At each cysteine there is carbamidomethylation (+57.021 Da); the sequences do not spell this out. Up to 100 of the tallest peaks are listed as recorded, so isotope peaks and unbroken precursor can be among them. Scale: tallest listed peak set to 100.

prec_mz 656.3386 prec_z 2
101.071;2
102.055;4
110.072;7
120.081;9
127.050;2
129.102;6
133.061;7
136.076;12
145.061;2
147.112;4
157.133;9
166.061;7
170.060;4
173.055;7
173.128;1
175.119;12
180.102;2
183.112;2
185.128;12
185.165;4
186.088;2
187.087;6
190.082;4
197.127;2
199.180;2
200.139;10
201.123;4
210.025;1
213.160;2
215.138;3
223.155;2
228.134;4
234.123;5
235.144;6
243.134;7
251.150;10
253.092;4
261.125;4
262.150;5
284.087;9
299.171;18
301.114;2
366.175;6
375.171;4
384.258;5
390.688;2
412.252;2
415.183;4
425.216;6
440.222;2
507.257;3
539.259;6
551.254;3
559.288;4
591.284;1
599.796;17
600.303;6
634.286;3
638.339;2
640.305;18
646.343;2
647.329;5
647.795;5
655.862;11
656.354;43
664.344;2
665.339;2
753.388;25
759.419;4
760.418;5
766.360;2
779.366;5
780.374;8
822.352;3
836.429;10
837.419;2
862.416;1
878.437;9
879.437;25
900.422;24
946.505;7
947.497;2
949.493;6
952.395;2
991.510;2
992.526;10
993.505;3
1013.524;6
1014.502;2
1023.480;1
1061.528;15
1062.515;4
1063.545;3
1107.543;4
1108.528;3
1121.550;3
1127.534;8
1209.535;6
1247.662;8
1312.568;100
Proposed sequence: LANLM(+15.99)LTNYSR
Certainty: 0.99
Elemental formula: C56H94N16O18S
Monoisotopic mass: 1310.6653 Da
Cleavages seen: 10 of 10
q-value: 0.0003
Measured neutral mass: 1310.663 Da
Fragment annotation:
- y6, 753.388
- y7, 900.422
- y5, 640.305
- b3, 299.171
- y10^2, 599.796
- imm Y, 136.076
- y1, 175.119
- b2, 185.128
- y7-64, 836.429
- a2, 157.133
- y9, 1127.534
- y4, 539.259
- y3, 425.216
- y8, 1013.524
- precursor-18^2, 647.329
- a4, 384.258
- y2, 262.150
- b5, 559.288
- int(NLM(+15.99)), 375.171
- y8^2, 507.257
- y9-64, 1063.545
- b4, 412.252
- y10-17^2, 591.284

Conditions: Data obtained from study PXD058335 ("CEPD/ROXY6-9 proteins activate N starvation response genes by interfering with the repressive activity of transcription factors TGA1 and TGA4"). Taxon: Arabidopsis thaliana. Sample details: strain: Col-0; material: root; treatment: biotin 150 µM, 1 h; extract: streptavidin pull-down of biotinylated proteins. The protease used was trypsin. Instrument: Q Exactive HF. These are deconvoluted peaks, so an ion of higher charge, the precursor included, can appear at its 1+ m/z.